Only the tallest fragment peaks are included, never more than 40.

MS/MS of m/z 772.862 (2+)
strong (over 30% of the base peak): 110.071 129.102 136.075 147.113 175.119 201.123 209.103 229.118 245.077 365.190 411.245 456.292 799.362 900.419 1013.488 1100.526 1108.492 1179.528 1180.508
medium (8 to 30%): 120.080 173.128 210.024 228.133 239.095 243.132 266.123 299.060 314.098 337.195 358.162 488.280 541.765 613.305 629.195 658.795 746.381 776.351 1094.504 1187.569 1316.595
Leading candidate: IDESSLTGESDHVR - 99%
Elemental formula: C62H101N19O27 | Bond coverage: 9 of 13 | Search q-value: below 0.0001 | Source protein: Plasma membrane calcium-transporting ATPase 3 (ATP2B3, Q16720) | Residues: 239-252 | Protein's organism: Homo sapiens | Precursor neutral mass: 1543.709 Da | Order taken from the database: I1-D2, G8-E9, S10-D11, H12-V13
Peak assignments:
imm H 110.071
y1+ 175.119
a2+ 201.123
b2+ 229.118
int DE 245.077
b3+ 358.162
y3+ 411.245
y10-H2O++ 541.765
y5+ 613.305
y12++ 658.795
y7+ 799.362
y8+ 900.419
y9+ 1013.488
y10+ 1100.526
y11+ 1187.569
y12+ 1316.595

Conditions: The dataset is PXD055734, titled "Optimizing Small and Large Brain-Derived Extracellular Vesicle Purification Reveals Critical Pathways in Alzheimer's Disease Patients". This sample is of Homo sapiens origin. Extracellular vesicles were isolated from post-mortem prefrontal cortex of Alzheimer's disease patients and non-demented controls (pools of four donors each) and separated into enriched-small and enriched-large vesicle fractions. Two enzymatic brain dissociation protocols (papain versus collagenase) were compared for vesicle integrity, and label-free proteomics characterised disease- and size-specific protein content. Equal vesicle numbers lysed in RIPA, reduced, alkylated and trypsin-digested by FASP, desalted on Evotips; Evosep One C18 15 SPD separation on Q Exactive, data-dependent top 10 HCD, label-free quantification with MaxQuant. Sample conditions: material: brain-derived extracellular vesicles (prefrontal cortex, post-mortem); clinical group: Alzheimer's disease; extract: enriched-large extracellular vesicles; brain dissociation enzyme: collagenase. Enzyme used for proteolysis: trypsin. Acquisition details: instrument Q Exactive, fragmentation HCD.